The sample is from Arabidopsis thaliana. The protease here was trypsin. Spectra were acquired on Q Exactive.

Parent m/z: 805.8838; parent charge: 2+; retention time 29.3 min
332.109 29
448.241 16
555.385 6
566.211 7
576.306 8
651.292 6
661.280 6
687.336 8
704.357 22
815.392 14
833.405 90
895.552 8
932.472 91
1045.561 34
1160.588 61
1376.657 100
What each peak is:
| m/z | ion |
|---|---|
| 448.241 | y4 |
| 576.306 | y5 +Q |
| 704.357 | y6 +Q |
| 833.405 | y7 +E |
| 932.472 | y8 +V |
| 1045.561 | y9 +L |
| 1160.588 | y10 +D |
| 1376.657 | y12 +SE |
| 566.211 | b5 |
| 687.336 | y6-NH3 |
| 815.392 | y7-H2O |
| 661.280 | b6-H2O |
| 332.109 | internal SED |
Best hit: YASEDLVEQQTEAK
Confidence: almost certain, 99%
Mods: none; Elemental formula: C68H107N17O28; Calculated monoisotopic mass: 1609.7471 Da; Backbone bonds with an ion: 8 of 13; Taxon: Arabidopsis thaliana; Order not shown by the fragments: Y1-A2, S3-E4, T11-K14